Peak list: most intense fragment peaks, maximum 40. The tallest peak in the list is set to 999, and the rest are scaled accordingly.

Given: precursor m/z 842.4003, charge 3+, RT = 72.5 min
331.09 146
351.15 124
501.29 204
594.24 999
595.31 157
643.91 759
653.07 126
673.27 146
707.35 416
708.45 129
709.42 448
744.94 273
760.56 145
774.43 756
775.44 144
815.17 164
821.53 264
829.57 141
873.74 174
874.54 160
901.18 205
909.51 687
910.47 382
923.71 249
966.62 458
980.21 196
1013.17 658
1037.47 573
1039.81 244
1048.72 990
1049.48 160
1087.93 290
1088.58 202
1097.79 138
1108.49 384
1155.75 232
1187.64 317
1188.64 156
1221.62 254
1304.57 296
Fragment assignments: y3 351.15, y5 594.24, y6 707.35, y8 909.51, y9 1037.47, y10 1108.49, y11 1221.62, y20++ 1013.17, y21++ 1048.72, y23++ 1155.75, b3 331.09, b5 501.29, b7 673.27, b14 1304.57, b14++ 653.07, b15++ 709.42, b16++ 744.94, b20++ 966.62, b22++ 1087.93, b14-H2O++ 643.91, b19-H2O++ 901.18, y5 13C 595.31, y6 13C 708.45, y8 13C 910.47
Interpretation: TNDVAGDGTTTATVLAQAMINEGM(+15.99)K, 99%
Modified residues: oxidation on M24
Molecular formula: C102H173N29O41S2
Theoretical neutral mass: 2524.1785 Da
Intensity explained: 72%
Bonds covered: 12 of 24
Observed mass: 2524.179 Da
Stretches of unproven order: T1-N2, G6-D7, G8-V14, A18-M19, N21-E22, G23-K25

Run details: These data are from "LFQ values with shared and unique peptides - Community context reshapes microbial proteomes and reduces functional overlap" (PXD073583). Synthetic consortia of gut-derived bacteria were grown as single cultures, pairwise cultures and four-member communities in YCFA medium with wheat straw fiber or fructose as the carbon source. Proteomes of cell pellets and supernatants were profiled to test how community partners, versus carbon source, shape each species' protein abundance and functional overlap. The sample: medium: YCFA medium. Enzyme used for proteolysis: trypsin. Fragmentation: CID. MS2 resolution: low (0.5 m/z tolerance).